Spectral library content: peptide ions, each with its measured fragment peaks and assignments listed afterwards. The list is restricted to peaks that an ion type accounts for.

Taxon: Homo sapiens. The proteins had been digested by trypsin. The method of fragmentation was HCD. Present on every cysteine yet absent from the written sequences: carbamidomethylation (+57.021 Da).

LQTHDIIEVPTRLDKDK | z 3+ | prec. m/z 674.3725
129.103 : 100 y1-H2O, 315.203 : 81 a3
147.113 : 79 y1, 890.484 : 71 y15 2+
668.369 : 67 precursor-H2O 3+, 242.150 : 66 b2
972.549 : 66 y8, 536.313 : 52 y9 2+
771.432 : 47 y13 2+, 130.087 : 42 y1-NH3
839.962 : 41 y14 2+, 593.992 : 35 y15 3+
950.498 : 33 b8, 239.114 : 32 TH internal
110.072 : 31 Imm-H, 262.140 : 31 y2
595.285 : 28 b5, 225.124 : 27 b2-NH3
708.370 : 27 b6, 486.778 : 25 y8 2+
354.141 : 25 THD internal, 657.377 : 24 y11 2+
816.440 : 22 b14 2+, 390.236 : 22 y3
Confidence: confident

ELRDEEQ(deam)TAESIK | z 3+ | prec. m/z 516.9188
648.361 : 100 y6, 625.294 : 92 b5-H2O
547.310 : 80 y5, 754.338 : 66 b6-H2O
772.346 : 53 b6, 496.251 : 45 b4-H2O
476.272 : 44 y4, 347.229 : 37 y3
777.404 : 35 y7, 901.390 : 34 b7
643.305 : 32 b5, 147.113 : 29 y1
883.377 : 27 b7-H2O, 759.388 : 25 y7-H2O
173.092 : 18 TA internal, 215.139 : 17 a2
458.261 : 17 y4-H2O, 260.197 : 16 y2
615.309 : 13 a5, 653.813 : 12 y11 2+
Confidence: confident

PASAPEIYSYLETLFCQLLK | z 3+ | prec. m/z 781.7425
136.076 : 100 Imm-Y, 120.082 : 82 Imm-F
666.347 : 52 b7, 808.438 : 48 y6
147.113 : 41 y1, 129.103 : 35 y1-H2O
661.378 : 27 y5, 327.168 : 16 b4
553.262 : 14 b6, 898.427 : 13 b9-H2O
227.104 : 12 PE internal, 289.098 : 12 CQ internal
215.140 : 11 TL internal, 260.199 : 10 y2
638.350 : 10 a7, 1022.564 : 10 y8
141.103 : 10 a2, 921.522 : 9 y7
133.043 : 9 Imm-C(cam), 243.136 : 9 EI internal
130.087 : 9 y1-NH3, 436.165 : 8 FCQ internal
829.404 : 8 b8, 101.072 : 8 Imm-Q
Confidence: confident

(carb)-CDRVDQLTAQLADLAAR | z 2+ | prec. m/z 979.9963
971.477 : 100 precursor-NH3 2+, 430.277 : 91 y4
689.269 : 50 b5, 820.957 : 43 y15 2+
1270.711 : 35 y12, 175.119 : 33 y1
1529.712 : 22 b13, 1029.572 : 17 y10
930.415 : 13 b7, 928.520 : 11 y9
672.242 : 9 b5-NH3, 1513.702 : 9 b13-NH3 M+1
1385.731 : 9 y13, 672.332 : 9 b11 2+
542.742 : 8 b9-H2O 2+, 1142.658 : 8 y11
1512.688 : 8 b13-NH3, 1484.810 : 7 y14
112.087 : 7 Imm-R-NH3, 300.167 : 6 y3-NH3
Confidence: confident